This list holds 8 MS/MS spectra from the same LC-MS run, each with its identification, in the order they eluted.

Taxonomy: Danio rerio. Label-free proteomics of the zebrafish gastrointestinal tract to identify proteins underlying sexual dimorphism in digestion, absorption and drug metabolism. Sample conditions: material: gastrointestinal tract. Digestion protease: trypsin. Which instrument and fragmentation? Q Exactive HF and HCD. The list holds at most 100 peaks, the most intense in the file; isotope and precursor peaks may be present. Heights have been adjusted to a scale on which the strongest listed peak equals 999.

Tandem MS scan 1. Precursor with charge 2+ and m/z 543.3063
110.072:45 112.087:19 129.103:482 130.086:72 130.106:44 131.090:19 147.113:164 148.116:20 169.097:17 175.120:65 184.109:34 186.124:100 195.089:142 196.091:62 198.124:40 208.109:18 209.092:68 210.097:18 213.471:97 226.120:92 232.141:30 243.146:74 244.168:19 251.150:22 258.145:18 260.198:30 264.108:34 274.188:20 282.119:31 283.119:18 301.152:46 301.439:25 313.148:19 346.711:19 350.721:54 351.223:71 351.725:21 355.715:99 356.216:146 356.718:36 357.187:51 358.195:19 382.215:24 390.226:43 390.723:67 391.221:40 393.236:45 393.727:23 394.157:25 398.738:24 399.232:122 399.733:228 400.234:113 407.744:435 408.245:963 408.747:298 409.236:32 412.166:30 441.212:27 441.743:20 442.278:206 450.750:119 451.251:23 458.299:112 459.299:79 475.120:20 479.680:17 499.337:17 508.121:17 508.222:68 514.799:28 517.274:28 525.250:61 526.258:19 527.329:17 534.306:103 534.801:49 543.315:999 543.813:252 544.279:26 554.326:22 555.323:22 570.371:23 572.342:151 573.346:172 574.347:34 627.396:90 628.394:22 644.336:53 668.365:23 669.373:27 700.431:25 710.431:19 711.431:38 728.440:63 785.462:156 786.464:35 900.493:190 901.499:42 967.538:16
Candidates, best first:
1. GKDGTGKPIGR (very strong)
Calculated monoisotopic mass: 1084.5989 Da | Mass error: -0.8 ppm | Backbone bonds with an ion: 9 of 10 | Neutral mass: 1084.598 Da
Interpreted peaks: 175.120 is y1+; 232.141 is y2+; 442.278 is y4+; 570.371 is y5+; 627.396 is y6+; 728.440 is y7+; 785.462 is y8+; 393.236 is y8++; 900.493 is y9+; 450.750 is y9++; 514.799 is y10++; 186.124 is b2+; 301.152 is b3+; 644.336 is b7+; 710.431 is y7-H2O+; 356.216 is y7-NH3++; 441.743 is y9-H2O++; 169.097 is b2-NH3+; 441.212 is b5-H2O+; 534.306 is p-H2O++; 112.087 is imm. R-NH3; 356.718 is y7-NH3++ isotope; 451.251 is y9++ isotope; 628.394 is y6+ isotope; 786.464 is y8+ isotope; 901.499 is y9+ isotope

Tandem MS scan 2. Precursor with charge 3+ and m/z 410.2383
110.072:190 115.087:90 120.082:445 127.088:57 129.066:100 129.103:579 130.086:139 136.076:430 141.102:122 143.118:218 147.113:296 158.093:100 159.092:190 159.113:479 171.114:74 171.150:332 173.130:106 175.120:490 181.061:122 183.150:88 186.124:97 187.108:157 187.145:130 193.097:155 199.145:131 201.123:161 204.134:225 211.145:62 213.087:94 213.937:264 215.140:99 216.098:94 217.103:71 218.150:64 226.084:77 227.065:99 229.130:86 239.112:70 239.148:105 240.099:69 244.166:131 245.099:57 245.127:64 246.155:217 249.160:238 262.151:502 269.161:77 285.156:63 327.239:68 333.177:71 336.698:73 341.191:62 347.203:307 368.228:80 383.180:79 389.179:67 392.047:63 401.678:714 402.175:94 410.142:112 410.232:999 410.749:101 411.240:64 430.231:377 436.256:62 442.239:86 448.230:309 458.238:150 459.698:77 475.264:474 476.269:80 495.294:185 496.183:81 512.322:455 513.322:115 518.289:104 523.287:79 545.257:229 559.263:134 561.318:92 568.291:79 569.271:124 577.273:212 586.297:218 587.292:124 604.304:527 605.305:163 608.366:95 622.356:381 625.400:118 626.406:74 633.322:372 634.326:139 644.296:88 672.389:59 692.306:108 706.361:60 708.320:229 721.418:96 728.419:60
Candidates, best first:
1. KVVQGLEQTAR (very strong)
Calculated monoisotopic mass: 1227.6935 Da | Mass error: -0.4 ppm | Backbone bonds with an ion: 7 of 10 | Neutral mass: 1227.693 Da
Interpreted peaks: 175.120 is y1+; 246.155 is y2+; 347.203 is y3+; 475.264 is y4+; 604.304 is y5+; 327.239 is b3+; 512.322 is b5+; 625.400 is b6+; 158.093 is y1-NH3+; 229.130 is y2-NH3+; 458.238 is y4-NH3+; 586.297 is y5-H2O+; 211.145 is b2-NH3+; 495.294 is b5-NH3+; 285.156 is int(VQG); 476.269 is y4+ isotope; 513.322 is b5+ isotope; 605.305 is y5+ isotope; 626.406 is b6+ isotope

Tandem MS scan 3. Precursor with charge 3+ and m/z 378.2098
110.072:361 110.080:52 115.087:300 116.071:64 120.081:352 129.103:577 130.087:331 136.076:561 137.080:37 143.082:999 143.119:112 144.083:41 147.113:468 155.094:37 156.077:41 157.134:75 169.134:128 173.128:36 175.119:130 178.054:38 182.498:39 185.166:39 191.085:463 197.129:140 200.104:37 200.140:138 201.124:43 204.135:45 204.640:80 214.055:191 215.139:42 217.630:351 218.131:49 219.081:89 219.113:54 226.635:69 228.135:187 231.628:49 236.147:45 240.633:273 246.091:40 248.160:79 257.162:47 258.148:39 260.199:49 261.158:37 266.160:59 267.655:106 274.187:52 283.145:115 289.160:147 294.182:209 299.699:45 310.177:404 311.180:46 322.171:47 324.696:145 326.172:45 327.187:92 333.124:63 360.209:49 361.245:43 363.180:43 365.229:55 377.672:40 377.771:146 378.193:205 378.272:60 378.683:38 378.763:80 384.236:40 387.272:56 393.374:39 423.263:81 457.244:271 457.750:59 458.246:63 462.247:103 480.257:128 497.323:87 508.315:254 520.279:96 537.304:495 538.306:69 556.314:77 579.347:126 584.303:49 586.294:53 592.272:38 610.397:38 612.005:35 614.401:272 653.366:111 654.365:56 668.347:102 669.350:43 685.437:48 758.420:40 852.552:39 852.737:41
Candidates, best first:
1. HKVDPVYFK (very strong)
Calculated monoisotopic mass: 1131.6077 Da | Mass error: -0.1 ppm | Backbone bonds with an ion: 7 of 8 | Neutral mass: 1131.608 Da
Interpreted peaks: 147.113 is y1+; 294.182 is y2+; 457.244 is y3+; 556.314 is y4+; 653.366 is y5+; 327.187 is y5++; 266.160 is b2+; 365.229 is b3+; 480.257 is b4+; 240.633 is b4++; 289.160 is b5++; 129.103 is y1-H2O+; 130.087 is y1-NH3+; 538.306 is y4-H2O+; 462.247 is b4-H2O+; 231.628 is b4-H2O++; 110.072 is imm. H; 120.081 is imm. F; 136.076 is imm. Y; 137.080 is imm. Y isotope; 458.246 is y3+ isotope; 654.365 is y5+ isotope

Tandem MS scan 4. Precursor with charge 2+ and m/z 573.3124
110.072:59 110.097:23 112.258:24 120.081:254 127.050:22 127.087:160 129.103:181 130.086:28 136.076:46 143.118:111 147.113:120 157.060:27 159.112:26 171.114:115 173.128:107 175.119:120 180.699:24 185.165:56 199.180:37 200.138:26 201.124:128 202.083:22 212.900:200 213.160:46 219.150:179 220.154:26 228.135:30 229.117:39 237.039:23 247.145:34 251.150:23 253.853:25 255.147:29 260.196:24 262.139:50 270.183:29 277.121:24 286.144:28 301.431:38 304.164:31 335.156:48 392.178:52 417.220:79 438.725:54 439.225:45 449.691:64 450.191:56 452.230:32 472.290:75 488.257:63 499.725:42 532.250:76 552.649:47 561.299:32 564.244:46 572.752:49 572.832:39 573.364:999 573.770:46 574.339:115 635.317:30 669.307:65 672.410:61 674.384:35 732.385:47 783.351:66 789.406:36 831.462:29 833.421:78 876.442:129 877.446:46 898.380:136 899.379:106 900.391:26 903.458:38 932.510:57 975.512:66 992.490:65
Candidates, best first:
1. GLVSDLKEER (very strong)
Calculated monoisotopic mass: 1144.6088 Da | Mass error: +1.3 ppm | Backbone bonds with an ion: 7 of 9 | Neutral mass: 1144.610 Da
Interpreted peaks: 175.119 is y1+; 304.164 is y2+; 561.299 is y4+; 674.384 is y5+; 789.406 is y6+; 876.442 is y7+; 438.725 is y7++; 975.512 is y8+; 488.257 is y8++; 171.114 is b2+; 270.183 is b3+; 143.118 is a2+; 439.225 is y7++ isotope; 877.446 is y7+ isotope

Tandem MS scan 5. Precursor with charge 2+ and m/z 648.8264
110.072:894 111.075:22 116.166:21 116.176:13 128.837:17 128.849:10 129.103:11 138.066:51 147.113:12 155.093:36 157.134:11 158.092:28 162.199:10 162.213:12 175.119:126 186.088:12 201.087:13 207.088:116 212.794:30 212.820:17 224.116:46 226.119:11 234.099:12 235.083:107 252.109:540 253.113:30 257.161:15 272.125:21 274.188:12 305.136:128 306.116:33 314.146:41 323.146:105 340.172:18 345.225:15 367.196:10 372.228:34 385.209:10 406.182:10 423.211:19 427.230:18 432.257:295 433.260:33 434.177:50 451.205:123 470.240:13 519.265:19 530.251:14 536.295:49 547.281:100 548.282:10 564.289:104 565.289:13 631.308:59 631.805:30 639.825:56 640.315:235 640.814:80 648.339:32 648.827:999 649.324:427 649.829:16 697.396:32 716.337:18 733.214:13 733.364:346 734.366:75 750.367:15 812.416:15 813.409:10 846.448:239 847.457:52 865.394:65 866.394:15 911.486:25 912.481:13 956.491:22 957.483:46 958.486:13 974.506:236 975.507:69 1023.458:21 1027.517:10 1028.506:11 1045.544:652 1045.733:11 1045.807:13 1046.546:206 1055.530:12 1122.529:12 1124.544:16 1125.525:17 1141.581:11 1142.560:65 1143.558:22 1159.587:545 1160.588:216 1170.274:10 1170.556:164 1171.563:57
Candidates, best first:
1. HNAQIWDSAVR (very strong)
Calculated monoisotopic mass: 1295.6371 Da | Mass error: +0.9 ppm | Backbone bonds with an ion: 10 of 10 | Neutral mass: 1295.638 Da
Interpreted peaks: 175.119 is y1+; 274.188 is y2+; 345.225 is y3+; 432.257 is y4+; 547.281 is y5+; 733.364 is y6+; 846.448 is y7+; 974.506 is y8+; 1045.544 is y9+; 1159.587 is y10+; 252.109 is b2+; 323.146 is b3+; 451.205 is b4+; 564.289 is b5+; 750.367 is b6+; 865.394 is b7+; 1023.458 is b9+; 1122.529 is b10+; 158.092 is y1-NH3+; 257.161 is y2-NH3+; 716.337 is y6-NH3+; 956.491 is y8-H2O+; 957.483 is y8-NH3+; 1141.581 is y10-H2O+; 1142.560 is y10-NH3+; 234.099 is b2-H2O+; 235.083 is b2-NH3+; 305.136 is b3-H2O+; 306.116 is b3-NH3+; 434.177 is b4-NH3+; 224.116 is a2+; 423.211 is a4+; 536.295 is a5+; 639.825 is p-H2O++; 640.315 is p-NH3++; 648.827 is p++; 186.088 is int(NA); 314.146 is int(NAQ); 427.230 is int(NAQI); 110.072 is imm. H; 111.075 is imm. H isotope; 253.113 is b2+ isotope; 433.260 is y4+ isotope; 548.282 is y5+ isotope; 565.289 is b5+ isotope; 640.814 is p-NH3++ isotope; 649.324 is p++ isotope; 649.829 is p++ 2nd isotope; 734.366 is y6+ isotope; 847.457 is y7+ isotope; 866.394 is b7+ isotope; 958.486 is y8-NH3+ isotope; 975.507 is y8+ isotope; 1046.546 is y9+ isotope; 1143.558 is y10-NH3+ isotope; 1160.588 is y10+ isotope

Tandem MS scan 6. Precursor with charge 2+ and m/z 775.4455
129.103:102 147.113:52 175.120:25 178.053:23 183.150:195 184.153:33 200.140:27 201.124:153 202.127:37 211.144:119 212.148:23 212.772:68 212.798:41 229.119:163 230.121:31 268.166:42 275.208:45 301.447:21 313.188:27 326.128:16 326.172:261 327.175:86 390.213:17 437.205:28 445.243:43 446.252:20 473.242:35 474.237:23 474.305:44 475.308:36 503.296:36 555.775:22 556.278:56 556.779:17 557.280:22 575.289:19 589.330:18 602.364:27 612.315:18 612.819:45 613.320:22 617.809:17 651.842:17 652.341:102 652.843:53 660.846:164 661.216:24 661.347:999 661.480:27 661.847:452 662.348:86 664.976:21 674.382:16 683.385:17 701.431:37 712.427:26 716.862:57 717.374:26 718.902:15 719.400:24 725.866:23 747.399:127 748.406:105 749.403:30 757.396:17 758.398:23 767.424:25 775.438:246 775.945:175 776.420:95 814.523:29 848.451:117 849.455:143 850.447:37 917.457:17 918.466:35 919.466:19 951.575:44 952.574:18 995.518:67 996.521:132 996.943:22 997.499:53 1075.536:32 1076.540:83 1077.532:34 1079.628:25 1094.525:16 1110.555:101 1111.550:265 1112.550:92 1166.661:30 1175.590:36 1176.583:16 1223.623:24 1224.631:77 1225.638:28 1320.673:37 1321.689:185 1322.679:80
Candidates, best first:
1. LAQASQHLVVLTGGR (strong)
Calculated monoisotopic mass: 1548.8736 Da | Mass error: +1.8 ppm | Backbone bonds with an ion: 12 of 14 | Neutral mass: 1548.876 Da
Interpreted peaks: 175.120 is y1+; 390.213 is y4+; 503.296 is y5+; 602.364 is y6+; 701.431 is y7+; 814.523 is y8+; 951.575 is y9+; 1079.628 is y10+; 1166.661 is y11+; 683.385 is y13++; 718.902 is y14++; 313.188 is b3+; 849.455 is b8+; 674.382 is y13-H2O++; 719.400 is y14++ isotope; 952.574 is y9+ isotope
Likely co-fragmented peptide: VEPLDFTGTDAQKK, 2+, precursor 774.90. Ions: 147.113 is y1+; 229.119 is b2+; 275.208 is y2+; 326.172 is b3+; 474.305 is y4+; 589.330 is y5+; 747.399 is y7+; 848.451 is y8+; 995.518 is y9+; 1223.623 is y11+

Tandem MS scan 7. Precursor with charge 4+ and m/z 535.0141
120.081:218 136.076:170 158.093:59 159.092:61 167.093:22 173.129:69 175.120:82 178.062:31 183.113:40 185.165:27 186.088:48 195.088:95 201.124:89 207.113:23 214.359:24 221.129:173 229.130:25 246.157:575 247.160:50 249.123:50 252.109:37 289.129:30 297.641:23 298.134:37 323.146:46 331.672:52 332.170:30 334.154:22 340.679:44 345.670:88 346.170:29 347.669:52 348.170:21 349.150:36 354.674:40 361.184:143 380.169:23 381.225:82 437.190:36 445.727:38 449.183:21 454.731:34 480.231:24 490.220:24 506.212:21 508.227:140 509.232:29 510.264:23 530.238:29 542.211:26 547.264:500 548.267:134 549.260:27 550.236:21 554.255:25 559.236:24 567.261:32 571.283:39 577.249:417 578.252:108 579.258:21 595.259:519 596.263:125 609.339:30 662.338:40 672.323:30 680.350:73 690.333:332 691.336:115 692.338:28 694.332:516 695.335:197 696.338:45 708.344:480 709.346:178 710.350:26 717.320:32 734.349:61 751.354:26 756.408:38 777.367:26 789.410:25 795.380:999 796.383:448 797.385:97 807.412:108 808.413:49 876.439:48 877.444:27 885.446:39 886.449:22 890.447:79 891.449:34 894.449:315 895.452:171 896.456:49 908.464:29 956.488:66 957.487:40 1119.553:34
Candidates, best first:
1. DKNVNYVNAYAEFVEPHK (strong)
Calculated monoisotopic mass: 2136.0276 Da | Mass error: -0.2 ppm | Backbone bonds with an ion: 10 of 17 | Neutral mass: 2136.027 Da
Interpreted peaks: 381.225 is y3+; 510.264 is y4+; 609.339 is y5+; 756.408 is y6+; 885.446 is y7+; 956.488 is y8+; 1119.553 is y9+; 890.447 is y15++; 445.727 is y15++++; 571.283 is b5+; 734.349 is b6+; 554.255 is b5-NH3+; 717.320 is b6-NH3+; 120.081 is imm. F; 136.076 is imm. Y; 886.449 is y7+ isotope; 957.487 is y8+ isotope
Likely co-fragmented peptide: GHGAGGASIVTFWDAR, 3+, precursor 534.60. Ions: 175.120 is y1+; 195.088 is b2+; 246.157 is y2+; 252.109 is b3+; 323.146 is b4+; 361.184 is y3+; 380.169 is b5+; 437.190 is b6+; 508.227 is b7+; 547.264 is y4+; 595.259 is b8+; 694.332 is y5+; 708.344 is b9+; 795.380 is y6+; 807.412 is b10+; 894.449 is y7+; 908.464 is b11+

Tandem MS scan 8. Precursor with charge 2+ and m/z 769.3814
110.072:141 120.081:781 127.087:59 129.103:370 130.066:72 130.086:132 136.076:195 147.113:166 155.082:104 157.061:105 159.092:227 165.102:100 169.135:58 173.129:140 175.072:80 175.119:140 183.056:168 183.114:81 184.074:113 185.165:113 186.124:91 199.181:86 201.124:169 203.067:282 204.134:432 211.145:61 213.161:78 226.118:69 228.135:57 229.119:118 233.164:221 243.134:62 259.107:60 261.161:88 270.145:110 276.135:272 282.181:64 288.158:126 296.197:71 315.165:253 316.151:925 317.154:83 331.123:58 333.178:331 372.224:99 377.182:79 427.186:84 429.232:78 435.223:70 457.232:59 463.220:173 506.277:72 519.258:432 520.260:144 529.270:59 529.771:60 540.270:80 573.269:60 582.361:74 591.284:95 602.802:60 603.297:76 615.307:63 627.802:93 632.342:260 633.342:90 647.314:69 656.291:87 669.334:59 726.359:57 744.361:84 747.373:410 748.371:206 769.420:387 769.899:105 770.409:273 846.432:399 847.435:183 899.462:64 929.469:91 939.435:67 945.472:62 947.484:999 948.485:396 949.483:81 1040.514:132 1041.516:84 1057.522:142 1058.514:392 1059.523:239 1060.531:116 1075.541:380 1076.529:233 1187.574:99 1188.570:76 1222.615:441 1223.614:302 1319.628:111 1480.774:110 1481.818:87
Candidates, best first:
1. SDIFQTVDLWEGK (very strong)
Calculated monoisotopic mass: 1536.7460 Da | Mass error: +1.4 ppm | Backbone bonds with an ion: 11 of 12 | Neutral mass: 1536.748 Da
Interpreted peaks: 147.113 is y1+; 204.134 is y2+; 333.178 is y3+; 519.258 is y4+; 632.342 is y5+; 747.373 is y6+; 846.432 is y7+; 947.484 is y8+; 1075.541 is y9+; 1222.615 is y10+; 203.067 is b2+; 316.151 is b3+; 463.220 is b4+; 591.284 is b5+; 129.103 is y1-H2O+; 130.086 is y1-NH3+; 186.124 is y2-H2O+; 315.165 is y3-H2O+; 929.469 is y8-H2O+; 1058.514 is y9-NH3+; 529.270 is y9-H2O++; 602.802 is y10-H2O++; 603.297 is y10-NH3++; 573.269 is b5-H2O+; 1187.574 is b10-H2O+; 175.072 is a2+; 288.158 is a3+; 435.223 is a4+; 173.129 is int(TV-CO); 183.114 is int(TV-H2O); 201.124 is int(TV); 229.119 is int(DI); 233.164 is int(IF-CO); 261.161 is int(IF); 276.135 is int(FQ); 377.182 is int(FQT); 120.081 is imm. F; 159.092 is imm. W; 317.154 is b3+ isotope; 520.260 is y4+ isotope; 529.771 is y9-H2O++ isotope; 633.342 is y5+ isotope; 748.371 is y6+ isotope; 847.435 is y7+ isotope; 948.485 is y8+ isotope; 949.483 is y8+ 2nd isotope; 1059.523 is y9-NH3+ isotope; 1060.531 is y9-NH3+ 2nd isotope; 1188.570 is b10-H2O+ isotope; 1223.614 is y10+ isotope